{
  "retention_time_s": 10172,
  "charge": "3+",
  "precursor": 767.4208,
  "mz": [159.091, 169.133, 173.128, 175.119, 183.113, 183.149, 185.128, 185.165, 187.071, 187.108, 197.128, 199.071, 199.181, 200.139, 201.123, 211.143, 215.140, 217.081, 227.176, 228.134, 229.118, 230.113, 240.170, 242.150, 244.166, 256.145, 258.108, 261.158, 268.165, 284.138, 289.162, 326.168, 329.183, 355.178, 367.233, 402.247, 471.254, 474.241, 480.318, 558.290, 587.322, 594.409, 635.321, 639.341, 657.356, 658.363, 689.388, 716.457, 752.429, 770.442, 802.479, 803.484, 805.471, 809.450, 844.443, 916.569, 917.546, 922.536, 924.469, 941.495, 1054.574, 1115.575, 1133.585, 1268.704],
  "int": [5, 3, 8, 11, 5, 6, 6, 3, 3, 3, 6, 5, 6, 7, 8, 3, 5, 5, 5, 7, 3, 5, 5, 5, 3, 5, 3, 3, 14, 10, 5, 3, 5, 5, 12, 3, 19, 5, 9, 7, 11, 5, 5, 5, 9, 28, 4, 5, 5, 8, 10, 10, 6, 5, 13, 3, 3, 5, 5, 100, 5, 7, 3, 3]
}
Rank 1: TQSLQVLFSELIPWAIQNGR
Confidence: 0.99
Monoisotopic mass: 2299.2325 Da
Measured neutral mass: 2299.241 Da
Order taken from the database: T1-Q2, S3-Q5, F8-E10, Q17-G19
Ions assigned: {"imm. W": 159.091, "internal SL-CO": 173.128, "y_1": 175.119, "internal SL-H2O": 183.113, "internal IP-CO": 183.149, "internal AI": 185.128, "internal SE-H2O": 199.071, "internal LI-CO": 199.181, "internal QV-CO": 200.139, "internal SL": 201.123, "internal IP": 211.143, "internal SE": 217.081, "internal LI": 227.176, "internal QV": 228.134, "b_2": 230.113, "internal LQ": 242.150, "internal PW-CO": 256.145, "internal LF": 261.158, "internal PW": 284.138, "internal QSL": 329.183, "internal PWA": 355.178, "y_8++": 471.254, "y_4": 474.241, "b_5": 558.290, "y_5": 587.322, "b_6-H2O": 639.341, "b_6": 657.356, "y_6": 658.363, "b_7-H2O": 752.429, "b_7": 770.442, "y_7": 844.443, "y_8-NH3": 924.469, "y_8": 941.495, "y_9": 1054.574, "b_10-H2O": 1115.575, "b_10": 1133.585}

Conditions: Biological source: Mus musculus. Experimental condition: genotype: wild type. Digestion was done with trypsin. Mass spectrometer Q Exactive Plus, fragmentation HCD.